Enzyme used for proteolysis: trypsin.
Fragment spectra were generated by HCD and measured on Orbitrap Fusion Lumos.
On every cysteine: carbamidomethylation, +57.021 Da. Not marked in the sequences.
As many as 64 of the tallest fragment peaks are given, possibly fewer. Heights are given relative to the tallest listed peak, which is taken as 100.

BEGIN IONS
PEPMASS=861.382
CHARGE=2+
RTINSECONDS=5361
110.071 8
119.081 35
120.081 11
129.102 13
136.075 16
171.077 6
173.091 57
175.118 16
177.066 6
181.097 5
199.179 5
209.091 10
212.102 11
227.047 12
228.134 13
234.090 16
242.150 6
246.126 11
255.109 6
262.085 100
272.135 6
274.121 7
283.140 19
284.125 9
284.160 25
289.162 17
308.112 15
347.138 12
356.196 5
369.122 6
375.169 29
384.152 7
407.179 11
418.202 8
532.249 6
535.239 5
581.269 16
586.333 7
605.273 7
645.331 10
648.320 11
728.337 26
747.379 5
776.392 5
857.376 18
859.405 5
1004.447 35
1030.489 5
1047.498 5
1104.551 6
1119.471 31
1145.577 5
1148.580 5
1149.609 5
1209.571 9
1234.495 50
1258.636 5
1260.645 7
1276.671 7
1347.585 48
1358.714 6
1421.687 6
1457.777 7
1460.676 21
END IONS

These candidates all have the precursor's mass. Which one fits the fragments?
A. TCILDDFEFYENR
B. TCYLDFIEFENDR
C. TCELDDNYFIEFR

A. Looking at matched b and y ions, we get 13 for A, 3 for B and 3 for C.

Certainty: very strong, 99%
Fragment ions:
m/z 262.085: b2+
m/z 1234.495: y9+
m/z 1347.585: y10+
m/z 1004.447: y7+
m/z 1119.471: y8+
m/z 375.169: b3+
m/z 728.337: y5+
m/z 1460.676: y11+
m/z 857.376: y6+
m/z 289.162: y2+
m/z 234.090: a2+
m/z 136.075: immonium Y
m/z 581.269: y4+
m/z 175.118: y1+
m/z 120.081: immonium F
m/z 246.126: internal CI-CO
m/z 418.202: y3+
m/z 274.121: internal CI
m/z 272.135: y2-NH3+